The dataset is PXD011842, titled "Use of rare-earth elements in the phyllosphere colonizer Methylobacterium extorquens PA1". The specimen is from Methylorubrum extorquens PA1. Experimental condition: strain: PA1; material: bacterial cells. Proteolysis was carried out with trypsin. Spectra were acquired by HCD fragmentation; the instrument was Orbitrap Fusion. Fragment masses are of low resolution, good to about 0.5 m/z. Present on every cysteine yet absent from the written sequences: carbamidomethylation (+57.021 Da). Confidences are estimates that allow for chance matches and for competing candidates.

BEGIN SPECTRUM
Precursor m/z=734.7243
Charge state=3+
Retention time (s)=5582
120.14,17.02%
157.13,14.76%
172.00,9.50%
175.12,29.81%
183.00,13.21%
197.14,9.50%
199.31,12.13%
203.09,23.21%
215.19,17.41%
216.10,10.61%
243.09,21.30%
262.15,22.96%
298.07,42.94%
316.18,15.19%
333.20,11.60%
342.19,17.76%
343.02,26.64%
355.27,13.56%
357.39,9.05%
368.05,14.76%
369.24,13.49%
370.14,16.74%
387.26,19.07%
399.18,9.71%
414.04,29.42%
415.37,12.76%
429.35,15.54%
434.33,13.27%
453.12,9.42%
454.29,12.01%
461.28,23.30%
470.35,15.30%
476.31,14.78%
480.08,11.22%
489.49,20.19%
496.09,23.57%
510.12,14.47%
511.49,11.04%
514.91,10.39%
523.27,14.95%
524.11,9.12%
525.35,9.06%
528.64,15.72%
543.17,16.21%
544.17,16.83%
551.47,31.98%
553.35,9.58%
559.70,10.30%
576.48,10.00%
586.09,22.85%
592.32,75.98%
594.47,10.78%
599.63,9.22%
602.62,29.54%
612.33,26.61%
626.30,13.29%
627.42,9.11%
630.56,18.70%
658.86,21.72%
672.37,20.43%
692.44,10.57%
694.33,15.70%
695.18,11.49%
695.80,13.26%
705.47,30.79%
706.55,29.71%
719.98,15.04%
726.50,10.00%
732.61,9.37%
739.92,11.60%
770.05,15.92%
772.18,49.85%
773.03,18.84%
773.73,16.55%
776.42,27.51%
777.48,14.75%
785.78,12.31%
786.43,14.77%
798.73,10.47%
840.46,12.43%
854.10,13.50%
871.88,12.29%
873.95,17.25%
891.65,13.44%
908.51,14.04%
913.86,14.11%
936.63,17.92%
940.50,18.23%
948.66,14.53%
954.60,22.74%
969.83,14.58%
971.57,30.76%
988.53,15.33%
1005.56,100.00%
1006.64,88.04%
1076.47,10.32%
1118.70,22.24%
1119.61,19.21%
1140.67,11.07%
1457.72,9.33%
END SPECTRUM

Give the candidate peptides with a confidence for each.
TTIATAAVQNLLGGDALMQASR
Reliability: very high

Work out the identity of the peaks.
y1 (175.12), y2 (262.15), y3 (333.20), y4 (461.28), y5 (592.32), y6 (705.47), y7 (776.42), y10 (1005.56), y18++ (908.51), b2 (203.09), b3 (316.18), b4 (387.26), b10 (971.57), b12++ (599.63), y1-H2O (157.13), y10-NH3 (988.53), b7-H2O (612.33), b9-NH3 (840.46), y7 M+1 (777.48)

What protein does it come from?
Short-chain dehydrogenase/reductase SDR (TK0001_1938, A0A2N9AN17), residues 195 to 216.

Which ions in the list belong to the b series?
b2, b3, b4, b10 and b12.